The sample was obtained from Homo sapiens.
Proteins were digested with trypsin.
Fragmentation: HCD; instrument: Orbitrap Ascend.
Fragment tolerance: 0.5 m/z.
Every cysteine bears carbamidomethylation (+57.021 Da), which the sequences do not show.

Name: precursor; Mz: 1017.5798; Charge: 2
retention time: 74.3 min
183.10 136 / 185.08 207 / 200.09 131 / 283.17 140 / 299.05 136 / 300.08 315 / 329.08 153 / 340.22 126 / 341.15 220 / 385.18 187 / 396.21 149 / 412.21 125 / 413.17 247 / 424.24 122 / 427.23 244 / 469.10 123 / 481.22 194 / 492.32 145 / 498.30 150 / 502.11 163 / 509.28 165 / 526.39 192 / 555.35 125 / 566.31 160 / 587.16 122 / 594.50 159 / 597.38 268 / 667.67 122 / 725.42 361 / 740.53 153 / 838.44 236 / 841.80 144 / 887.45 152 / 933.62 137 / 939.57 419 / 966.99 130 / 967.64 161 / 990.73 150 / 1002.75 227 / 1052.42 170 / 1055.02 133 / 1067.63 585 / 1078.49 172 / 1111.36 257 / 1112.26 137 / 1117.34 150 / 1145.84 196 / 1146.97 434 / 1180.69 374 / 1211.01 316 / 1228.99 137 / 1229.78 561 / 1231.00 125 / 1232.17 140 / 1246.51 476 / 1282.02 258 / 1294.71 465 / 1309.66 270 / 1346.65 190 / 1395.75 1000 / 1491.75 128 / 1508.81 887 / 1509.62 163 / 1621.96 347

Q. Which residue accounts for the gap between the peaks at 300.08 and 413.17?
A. They sit 113.09 apart, and that matches leucine or isoleucine (L/I) (residue mass 113.08).

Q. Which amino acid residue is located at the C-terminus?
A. R (arginine).

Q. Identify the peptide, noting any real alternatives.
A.
- GQNLLLTNLQTIQGILER(+10) (99%)

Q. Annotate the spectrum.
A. 1395.75 = y12; 1508.81 = y13; 1067.63 = y9; 1294.71 = y11; 939.57 = y8; 1180.69 = y10; 725.42 = y6; 1621.96 = y14; 300.08 = b3; 1309.66 = b12; 597.38 = y5; 413.17 = b4; 427.23 = y3; 838.44 = y7; 185.08 = y1; 526.39 = b5; 385.18 = a4; 1078.49 = b10-NH3; 509.28 = b5-NH3; 1509.62 = y13 isotope; 967.64 = b9; 740.53 = b7; 498.30 = a5; 396.21 = b4-NH3; 283.17 = b3-NH3